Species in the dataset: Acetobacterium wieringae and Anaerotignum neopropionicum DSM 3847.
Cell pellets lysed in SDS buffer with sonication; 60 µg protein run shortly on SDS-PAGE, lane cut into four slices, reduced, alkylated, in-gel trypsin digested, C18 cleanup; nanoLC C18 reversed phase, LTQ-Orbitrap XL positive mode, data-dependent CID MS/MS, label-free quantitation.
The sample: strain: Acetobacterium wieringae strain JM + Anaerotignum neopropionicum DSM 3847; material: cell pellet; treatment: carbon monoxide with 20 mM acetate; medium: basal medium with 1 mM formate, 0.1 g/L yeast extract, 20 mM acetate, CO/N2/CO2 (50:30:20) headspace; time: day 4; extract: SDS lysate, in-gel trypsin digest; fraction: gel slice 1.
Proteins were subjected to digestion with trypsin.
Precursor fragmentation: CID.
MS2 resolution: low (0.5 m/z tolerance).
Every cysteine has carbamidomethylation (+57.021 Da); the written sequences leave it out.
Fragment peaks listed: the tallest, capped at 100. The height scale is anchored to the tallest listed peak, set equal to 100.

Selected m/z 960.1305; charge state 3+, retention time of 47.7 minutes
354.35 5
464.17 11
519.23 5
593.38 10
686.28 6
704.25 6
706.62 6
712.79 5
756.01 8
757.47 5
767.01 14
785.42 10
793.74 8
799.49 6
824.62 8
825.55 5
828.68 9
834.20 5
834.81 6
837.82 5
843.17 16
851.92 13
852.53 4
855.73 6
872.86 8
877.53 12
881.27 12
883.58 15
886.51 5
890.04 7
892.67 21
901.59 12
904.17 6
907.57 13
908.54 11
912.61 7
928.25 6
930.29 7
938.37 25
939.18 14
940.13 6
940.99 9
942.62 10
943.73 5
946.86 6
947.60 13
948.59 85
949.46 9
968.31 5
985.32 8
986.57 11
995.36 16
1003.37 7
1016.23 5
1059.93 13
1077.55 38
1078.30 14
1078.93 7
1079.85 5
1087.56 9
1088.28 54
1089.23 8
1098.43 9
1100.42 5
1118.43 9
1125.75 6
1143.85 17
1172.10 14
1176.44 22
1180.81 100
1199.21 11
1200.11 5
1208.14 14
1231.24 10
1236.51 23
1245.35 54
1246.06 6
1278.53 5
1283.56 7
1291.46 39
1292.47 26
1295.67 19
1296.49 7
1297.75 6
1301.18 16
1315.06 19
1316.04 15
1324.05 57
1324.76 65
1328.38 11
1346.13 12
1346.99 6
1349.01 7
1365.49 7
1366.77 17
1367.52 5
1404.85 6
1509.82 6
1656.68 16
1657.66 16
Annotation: 464.17 [y4], 593.38 [y5], 1077.55 [y10], 1176.44 [y11], 1291.46 [y12], 767.01 [y14++], 881.27 [y16++], 938.37 [y17++], 995.36 [y18++], 1059.93 [y19++], 1088.28 [y20++], 1180.81 [y22++], 1245.35 [y23++], 1295.67 [y24++], 1324.05 [y25++], 519.23 [b5], 704.25 [b7], 890.04 [b9], 1003.37 [b10], 1118.43 [b11], 1231.24 [b12], 851.92 [b16++], 901.59 [b17++], 1208.14 [b23++], 1301.18 [b25++], 1366.77 [b26++], 1315.06 [y25-H2O++], 985.32 [b10-H2O], 1100.42 [b11-H2O], 1328.38 [b13-H2O], 785.42 [b15-H2O++], 824.62 [y15++ or y23-H2O+++], 1292.47 [y12 iso1]
Sequences that fit:
* CAGTEGQGEIDLDKIDVLGNSIESVMK, probability 0.99
Mods: only the fixed ones
Elemental formula: C119H200N32O46S2
Calculated mass: 2877.3736 Da
Error: -1.4 ppm
Cleavages seen: 18 of 26
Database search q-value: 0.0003
Observed mass: 2877.370 Da